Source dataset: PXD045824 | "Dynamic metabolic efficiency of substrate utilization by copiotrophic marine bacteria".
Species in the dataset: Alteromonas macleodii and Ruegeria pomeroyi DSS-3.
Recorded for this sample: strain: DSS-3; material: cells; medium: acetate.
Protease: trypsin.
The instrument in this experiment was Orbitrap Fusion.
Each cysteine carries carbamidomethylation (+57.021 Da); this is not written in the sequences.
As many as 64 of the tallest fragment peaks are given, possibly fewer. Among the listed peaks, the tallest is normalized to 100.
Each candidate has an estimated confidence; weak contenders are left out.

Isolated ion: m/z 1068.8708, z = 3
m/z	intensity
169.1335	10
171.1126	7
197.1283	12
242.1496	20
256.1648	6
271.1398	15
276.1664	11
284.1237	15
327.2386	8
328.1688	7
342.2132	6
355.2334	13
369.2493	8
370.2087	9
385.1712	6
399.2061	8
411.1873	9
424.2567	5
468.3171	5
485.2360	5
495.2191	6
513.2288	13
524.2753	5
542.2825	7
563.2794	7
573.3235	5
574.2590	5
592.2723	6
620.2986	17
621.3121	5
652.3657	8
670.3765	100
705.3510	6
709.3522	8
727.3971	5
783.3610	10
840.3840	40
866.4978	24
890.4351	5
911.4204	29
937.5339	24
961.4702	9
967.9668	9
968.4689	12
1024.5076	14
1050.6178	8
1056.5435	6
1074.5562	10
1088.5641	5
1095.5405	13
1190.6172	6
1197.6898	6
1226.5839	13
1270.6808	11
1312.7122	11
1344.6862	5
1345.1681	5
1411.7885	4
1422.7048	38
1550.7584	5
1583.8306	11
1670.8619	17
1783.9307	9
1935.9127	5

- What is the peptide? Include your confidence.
  ASGFTGAIGQALPVPGETGAPVMALAGYGSAETR - 99%

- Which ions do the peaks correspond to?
  ALA internal at 256.1648 | y2 at 276.1664 | PGE internal at 284.1237 | PVM internal at 328.1688 | AIGQ internal at 370.2087 | PGET internal at 385.1712 | APVM internal at 399.2061 | PGETGA internal at 513.2288 | y5 at 563.2794 | b7-H2O at 574.2590 | b7 at 592.2723 | y6 at 620.2986 | b8 at 705.3510 | y7 at 783.3610 | y8 at 840.3840 | b10 at 890.4351 | y9 at 911.4204 | b11 at 961.4702 | y20^2+ at 967.9668 | y20^2+ isotope at 968.4689 | y10 at 1024.5076 | b12-H2O at 1056.5435 | b12 at 1074.5562 | y11 at 1095.5405 | y12 at 1226.5839 | b14 at 1270.6808 | y14 at 1422.7048 | y16 at 1550.7584
Another precursor seems to contribute: VAALLSGDVDFIAPVPPTDLK/2 at m/z 1069.59, with b2 at 171.1126 | b3 at 242.1496 | b4 at 355.2334 | b5 at 468.3171 | y5 at 573.3235 | y6 at 670.3765 | b8 at 727.3971 | y8 at 866.4978 | y9 at 937.5339 | y10 at 1050.6178 | b11 at 1088.5641 | y11 at 1197.6898 | y12 at 1312.7122 | y13 at 1411.7885 | y15 at 1583.8306 | y16 at 1670.8619